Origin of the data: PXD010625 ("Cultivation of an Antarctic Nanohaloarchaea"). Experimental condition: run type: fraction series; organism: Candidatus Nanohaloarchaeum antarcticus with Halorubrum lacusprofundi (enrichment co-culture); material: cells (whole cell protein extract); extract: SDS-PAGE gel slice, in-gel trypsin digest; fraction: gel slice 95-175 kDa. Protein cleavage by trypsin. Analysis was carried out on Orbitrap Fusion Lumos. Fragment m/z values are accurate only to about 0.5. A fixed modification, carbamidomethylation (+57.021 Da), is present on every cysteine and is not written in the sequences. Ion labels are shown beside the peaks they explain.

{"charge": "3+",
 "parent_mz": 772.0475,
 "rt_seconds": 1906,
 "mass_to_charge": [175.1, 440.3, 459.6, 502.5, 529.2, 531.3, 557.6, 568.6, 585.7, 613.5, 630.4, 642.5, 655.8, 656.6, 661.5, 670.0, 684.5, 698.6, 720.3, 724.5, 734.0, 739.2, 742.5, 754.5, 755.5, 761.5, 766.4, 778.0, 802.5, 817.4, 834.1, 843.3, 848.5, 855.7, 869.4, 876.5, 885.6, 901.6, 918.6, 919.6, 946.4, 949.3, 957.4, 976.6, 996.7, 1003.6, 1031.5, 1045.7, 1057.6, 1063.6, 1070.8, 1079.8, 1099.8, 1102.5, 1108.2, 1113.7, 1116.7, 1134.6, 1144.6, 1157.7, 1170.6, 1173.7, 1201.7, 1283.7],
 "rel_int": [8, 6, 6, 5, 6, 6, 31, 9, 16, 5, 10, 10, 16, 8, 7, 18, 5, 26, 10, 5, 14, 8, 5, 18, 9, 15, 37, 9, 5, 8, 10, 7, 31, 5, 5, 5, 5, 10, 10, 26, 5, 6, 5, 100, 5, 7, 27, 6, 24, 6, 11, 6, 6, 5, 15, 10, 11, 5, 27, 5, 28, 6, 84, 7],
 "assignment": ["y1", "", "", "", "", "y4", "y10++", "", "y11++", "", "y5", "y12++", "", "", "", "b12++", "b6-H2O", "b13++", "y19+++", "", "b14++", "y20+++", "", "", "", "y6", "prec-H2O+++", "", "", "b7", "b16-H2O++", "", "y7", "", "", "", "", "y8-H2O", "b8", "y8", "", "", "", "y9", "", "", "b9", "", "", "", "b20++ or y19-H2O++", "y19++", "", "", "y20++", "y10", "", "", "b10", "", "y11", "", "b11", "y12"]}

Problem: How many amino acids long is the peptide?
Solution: 21 residues.

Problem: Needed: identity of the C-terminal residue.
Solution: Arginine, symbol R.

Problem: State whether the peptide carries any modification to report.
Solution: No, none.

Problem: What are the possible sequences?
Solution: VGEMERDTIIGHGASMVLNER - 99%

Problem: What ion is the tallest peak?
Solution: The signal at m/z 976.6 corresponds to y9, namely the last 9 residues (GASMVLNER), charge 1+.

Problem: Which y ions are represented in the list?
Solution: y1, y4, y5, y6, y7, y8, y9, y10, y11, y12, y19 and y20.